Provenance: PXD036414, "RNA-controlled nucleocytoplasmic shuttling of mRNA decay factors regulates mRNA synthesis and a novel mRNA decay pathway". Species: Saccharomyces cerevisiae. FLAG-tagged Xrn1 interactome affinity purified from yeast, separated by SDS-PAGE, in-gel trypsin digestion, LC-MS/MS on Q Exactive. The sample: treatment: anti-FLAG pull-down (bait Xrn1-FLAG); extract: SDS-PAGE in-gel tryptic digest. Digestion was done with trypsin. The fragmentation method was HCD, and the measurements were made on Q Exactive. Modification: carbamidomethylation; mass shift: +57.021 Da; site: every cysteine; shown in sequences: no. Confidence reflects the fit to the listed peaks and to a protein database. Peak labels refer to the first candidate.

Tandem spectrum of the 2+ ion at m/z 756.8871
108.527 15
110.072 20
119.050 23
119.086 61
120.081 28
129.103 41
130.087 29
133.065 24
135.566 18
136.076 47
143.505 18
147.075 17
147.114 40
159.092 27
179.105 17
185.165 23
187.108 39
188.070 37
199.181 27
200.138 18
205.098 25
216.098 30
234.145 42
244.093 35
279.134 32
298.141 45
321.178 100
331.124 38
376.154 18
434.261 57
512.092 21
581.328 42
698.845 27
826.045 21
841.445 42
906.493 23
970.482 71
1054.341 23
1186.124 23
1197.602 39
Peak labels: imm F at 120.081, y1-H2O at 129.103, y1-NH3 at 130.087, y1 at 147.114, b2 at 187.108, internal EN-CO at 216.098, y2 at 234.145, internal EN at 244.093, b3-H2O at 298.141, y3 at 321.178, internal SEN at 331.124, y4 at 434.261, y5 at 581.328, y12-NH3++ at 698.845, y7 at 841.445, y8-CH4SO at 906.493, y8 at 970.482, y10 at 1197.602
Proposed peptide: VSENLEM[Oxidation]LFLSSK
Confidence: confident, 99%
PTMs: oxidation on M7 | Molecular formula: C66H109N15O23S | Theoretical neutral mass: 1511.7541 Da | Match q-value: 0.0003 | Measured neutral mass: 1511.760 Da